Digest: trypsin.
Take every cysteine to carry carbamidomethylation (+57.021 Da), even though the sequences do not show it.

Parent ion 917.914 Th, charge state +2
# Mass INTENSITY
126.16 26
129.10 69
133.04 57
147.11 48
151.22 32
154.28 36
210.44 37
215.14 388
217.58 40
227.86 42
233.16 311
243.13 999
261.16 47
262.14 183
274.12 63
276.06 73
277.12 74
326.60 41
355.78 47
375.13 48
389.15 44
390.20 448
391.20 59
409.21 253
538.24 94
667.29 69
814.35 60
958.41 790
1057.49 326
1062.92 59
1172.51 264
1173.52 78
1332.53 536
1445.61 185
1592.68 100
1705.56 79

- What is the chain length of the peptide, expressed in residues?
  Residue count: 15.

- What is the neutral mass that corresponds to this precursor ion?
  (m/z − 1.00728) × 2 = 1833.813 Da.

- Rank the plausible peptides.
  IEFLCDVGSFEEFDK
Match confidence: 0.99

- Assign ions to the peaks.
  129.10 -> y1-H2O, 133.04 -> imm. C(cam), 147.11 -> y1, 215.14 -> a2, 233.16 -> internal-FL-CO, 243.13 -> b2, 261.16 -> internal-FL, 262.14 -> y2, 274.12 -> internal-LC, 276.06 -> internal-CD, 277.12 -> internal-EF, 375.13 -> internal-CDV, 389.15 -> internal-LCD, 390.20 -> b3, 391.20 -> y3-H2O, 409.21 -> y3, 538.24 -> y4, 667.29 -> y5, 814.35 -> y6, 958.41 -> y8, 1057.49 -> y9, 1172.51 -> y10, 1173.52 -> y10 13C, 1332.53 -> y11, 1445.61 -> y12, 1592.68 -> y13

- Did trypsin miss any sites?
  The peptide contains none.

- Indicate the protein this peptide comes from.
  Acetyl-coenzyme A carboxylase carboxyl transferase subunit beta (accD, O25604, Helicobacter pylori), residues 65 to 79.

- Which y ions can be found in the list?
  y1, y2, y3, y4, y5, y6, y8, y9, y10, y11, y12 and y13.

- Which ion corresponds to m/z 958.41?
  Assignment for m/z 958.41: y8, i.e. the last 8 residues (GSFEEFDK), charge 1+.